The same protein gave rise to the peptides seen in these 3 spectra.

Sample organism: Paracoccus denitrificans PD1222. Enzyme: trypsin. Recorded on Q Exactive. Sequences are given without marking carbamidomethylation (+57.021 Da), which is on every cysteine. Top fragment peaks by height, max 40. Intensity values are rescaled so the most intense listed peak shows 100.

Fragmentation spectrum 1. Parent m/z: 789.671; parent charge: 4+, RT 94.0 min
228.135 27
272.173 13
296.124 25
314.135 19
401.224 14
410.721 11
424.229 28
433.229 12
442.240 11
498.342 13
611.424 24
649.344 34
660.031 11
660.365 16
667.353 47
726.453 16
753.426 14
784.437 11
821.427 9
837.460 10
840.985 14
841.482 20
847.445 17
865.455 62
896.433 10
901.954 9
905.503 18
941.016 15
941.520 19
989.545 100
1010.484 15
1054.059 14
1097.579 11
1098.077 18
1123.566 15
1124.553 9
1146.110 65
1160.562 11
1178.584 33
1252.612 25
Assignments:
- y2 +PR, 272.173
- y4 +LI, 498.342
- y5 +L, 611.424
- y6 +D, 726.453
- y7 +D, 841.482
- y13(2+), 784.437
- y14(2+) +L, 840.985
- y15(2+) +E, 905.503
- y16(2+) +A, 941.016
- y17(2+) +P, 989.545
- y17(3+), 660.031
- y18(2+) +E, 1054.059
- y19(2+) +S, 1097.579
- y20(2+) +P, 1146.110
- b4, 442.240
- b6 +PQ, 667.353
- b8 +PT, 865.455
- b8(2+), 433.229
- b11 +PSE, 1178.584
- b4-H2O, 424.229
- b6-H2O, 649.344
- b8-H2O, 847.445
- b11-H2O, 1160.562
- a8, 837.460
- int(PSE-H2O), 296.124
- int(PSE), 314.135
- y17(3+) isotope, 660.365
- y16(2+) isotope, 941.520
- y19(2+) isotope, 1098.077
Match: EGVRPQPTPSEPAELQRPMTLDDLLIPR - 0.99

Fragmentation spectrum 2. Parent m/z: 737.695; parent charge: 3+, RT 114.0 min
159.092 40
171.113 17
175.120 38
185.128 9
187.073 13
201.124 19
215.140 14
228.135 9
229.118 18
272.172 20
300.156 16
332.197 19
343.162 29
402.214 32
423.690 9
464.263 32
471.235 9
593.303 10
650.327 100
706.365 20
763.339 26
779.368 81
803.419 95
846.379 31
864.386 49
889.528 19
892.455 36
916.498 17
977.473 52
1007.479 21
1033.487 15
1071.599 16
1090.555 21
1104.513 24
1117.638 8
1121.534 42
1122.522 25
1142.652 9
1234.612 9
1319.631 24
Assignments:
- y1 +R, 175.120
- y4 +FAA, 464.263
- y5 +E, 593.303
- y6 +G, 650.327
- y7 +E, 779.368
- y8 +L, 892.455
- y9 +D, 1007.479
- y10 +N, 1121.534
- y11 +L, 1234.612
- b4, 471.235
- b6 +YE, 763.339
- b7 +T, 864.386
- b8 +L, 977.473
- b9 +L, 1090.555
- b11 +ND, 1319.631
- b7-H2O, 846.379
- b7-H2O(2+), 423.690
- int(EG), 187.073
- int(DL-CO), 201.124
- int(TL), 215.140
- int(LN), 228.135
- int(DL), 229.118
- int(LEG), 300.156
- int(LND), 343.162
Match: ARQDYETLLNDLEGEFAAR - 0.99

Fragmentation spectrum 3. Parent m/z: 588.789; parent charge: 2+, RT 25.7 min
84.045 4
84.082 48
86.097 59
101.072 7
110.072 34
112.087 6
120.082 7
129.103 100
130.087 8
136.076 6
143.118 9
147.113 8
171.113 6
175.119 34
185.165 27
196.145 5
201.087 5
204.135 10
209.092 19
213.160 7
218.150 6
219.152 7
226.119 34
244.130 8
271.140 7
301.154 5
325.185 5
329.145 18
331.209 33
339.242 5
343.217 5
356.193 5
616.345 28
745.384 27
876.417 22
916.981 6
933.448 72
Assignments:
- y1 +R, 175.119
- y3 +GV, 331.209
- y6 +GID, 616.345
- y7 +E, 745.384
- y8 +M, 876.417
- y9 +G, 933.448
- b2 +DK, 244.130
- b3 +G, 301.154
- b2-H2O, 226.119
- int(GI-CO), 143.118
- int(GI), 171.113
- immonium E-H2O, 84.045
- immonium K-NH3, 84.082
- immonium L/I, 86.097
- immonium R-NH3, 112.087
Match: DKGMEGIDGVR - 0.99

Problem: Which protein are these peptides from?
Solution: 5-bromo-4-chloroindolyl phosphate hydrolysis protein (Pden_0535, A1AZF3).

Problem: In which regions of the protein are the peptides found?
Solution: DKGMEGIDGVR (148-158), ARQDYETLLNDLEGEFAAR (246-264), EGVRPQPTPSEPAELQRPMTLDDLLIPR (290-317).

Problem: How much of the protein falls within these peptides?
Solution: They account for 58 of the protein's 324 residues (18%).